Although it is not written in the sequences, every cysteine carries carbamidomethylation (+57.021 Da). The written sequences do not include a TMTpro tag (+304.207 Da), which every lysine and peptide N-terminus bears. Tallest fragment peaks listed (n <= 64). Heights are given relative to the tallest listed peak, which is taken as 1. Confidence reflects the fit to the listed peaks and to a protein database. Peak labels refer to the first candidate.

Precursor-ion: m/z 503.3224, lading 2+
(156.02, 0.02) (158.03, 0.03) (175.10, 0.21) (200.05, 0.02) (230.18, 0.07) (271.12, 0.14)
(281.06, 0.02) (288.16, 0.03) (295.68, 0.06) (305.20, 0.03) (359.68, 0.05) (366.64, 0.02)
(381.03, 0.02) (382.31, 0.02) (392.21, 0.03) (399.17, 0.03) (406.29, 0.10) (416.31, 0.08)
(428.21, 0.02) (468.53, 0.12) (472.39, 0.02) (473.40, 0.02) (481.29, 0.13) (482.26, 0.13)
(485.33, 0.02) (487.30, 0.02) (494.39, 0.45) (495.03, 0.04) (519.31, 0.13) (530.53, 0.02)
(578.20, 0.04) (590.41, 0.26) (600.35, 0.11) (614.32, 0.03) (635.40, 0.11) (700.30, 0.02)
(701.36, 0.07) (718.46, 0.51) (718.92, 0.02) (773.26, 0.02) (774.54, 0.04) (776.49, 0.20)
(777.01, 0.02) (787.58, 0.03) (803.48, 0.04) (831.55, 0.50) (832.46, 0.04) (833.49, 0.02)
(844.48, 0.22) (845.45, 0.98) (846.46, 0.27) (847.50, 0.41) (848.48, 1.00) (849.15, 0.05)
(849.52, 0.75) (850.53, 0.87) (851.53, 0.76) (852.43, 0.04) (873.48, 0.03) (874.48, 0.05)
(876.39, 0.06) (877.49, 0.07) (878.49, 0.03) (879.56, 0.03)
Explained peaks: 158.03: y1-NH3, 175.10: y1, 271.12: y2-NH3, 288.16: y2, 399.17: y4-NH3, 406.29: b1, 416.31: y4, 487.30: y5, 494.39: precursor-H2O++, 519.31: b2, 590.41: b3, 600.35: y6, 718.46: b5, 831.55: b6, 832.46: b6 M+1
Proposed sequence: TIAGALR - probable
Modifications: only the fixed ones
Molecular formula: C38[13C]7H81N11[15N]2O12
Calculated mass: 1004.6303 Da
Error: -0.1 ppm
Matched intensity: 27%
Observed mass: 1004.630 Da

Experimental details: Species of origin: Streptomyces formicae. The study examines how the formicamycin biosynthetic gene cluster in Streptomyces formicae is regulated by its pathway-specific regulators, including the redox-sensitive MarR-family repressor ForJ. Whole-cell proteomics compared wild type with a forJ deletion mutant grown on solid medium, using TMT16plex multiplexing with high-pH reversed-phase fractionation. Experimental condition: material: whole-cell biomass; medium: SFM agar; time: 5 days growth. The peptides come from proteins digested with trypsin. Acquired on Orbitrap Eclipse with CID. Fragment masses are of low resolution, good to about 0.5 m/z.